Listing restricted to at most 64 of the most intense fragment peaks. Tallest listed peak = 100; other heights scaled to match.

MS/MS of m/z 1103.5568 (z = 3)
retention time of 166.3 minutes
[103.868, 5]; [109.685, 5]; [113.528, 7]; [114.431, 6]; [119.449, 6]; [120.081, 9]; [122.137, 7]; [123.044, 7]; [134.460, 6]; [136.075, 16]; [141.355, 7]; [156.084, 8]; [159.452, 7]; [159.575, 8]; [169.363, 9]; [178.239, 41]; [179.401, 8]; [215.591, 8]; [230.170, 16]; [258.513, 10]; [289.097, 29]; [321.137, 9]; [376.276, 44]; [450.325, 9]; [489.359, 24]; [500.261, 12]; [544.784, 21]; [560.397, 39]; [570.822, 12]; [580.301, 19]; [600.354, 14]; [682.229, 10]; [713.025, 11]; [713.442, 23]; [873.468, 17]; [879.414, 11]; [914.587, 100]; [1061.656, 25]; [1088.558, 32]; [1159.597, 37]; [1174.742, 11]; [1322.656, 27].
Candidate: [+229.1629]-IEQLC[+57.0215]SGAAYC[+57.0215]QFMDMLFPGSIALK[+229.1629]
How sure: near certain
Modified residues: a TMT 6/10/11-plex tag on the N-terminus, carbamidomethylation on C5, carbamidomethylation on C11 and a TMT 6/10/11-plex tag on K25; Theoretical neutral mass: 3307.6519 Da; Precursor mass error: -1.0 ppm; Matched intensity: 63%; Taxon: Felis catus; Order not fixed by the main ion series: I1-Q3, S6-A8, C11-M16, P19-I22
Fragment annotation:
m/z 120.08: immonium F
m/z 136.08: immonium Y
m/z 230.17: tag ion
m/z 289.10: internal C[+57.0215]Q
m/z 376.28: y1
m/z 489.36: y2
m/z 560.40: y3
m/z 600.35: b3
m/z 713.44: b4
m/z 873.47: b5
m/z 914.59: y7
m/z 1061.66: y8
m/z 1088.56: b8
m/z 1159.60: b9
m/z 1174.74: y9
m/z 1322.66: b10

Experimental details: This sample is of Felis catus origin. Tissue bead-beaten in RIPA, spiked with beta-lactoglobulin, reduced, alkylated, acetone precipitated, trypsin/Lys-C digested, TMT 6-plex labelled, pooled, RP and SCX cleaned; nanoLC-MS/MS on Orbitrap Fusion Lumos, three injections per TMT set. Recorded for this sample: material: kidney medulla. Digestion enzyme: trypsin. These spectra were measured on Orbitrap Fusion Lumos.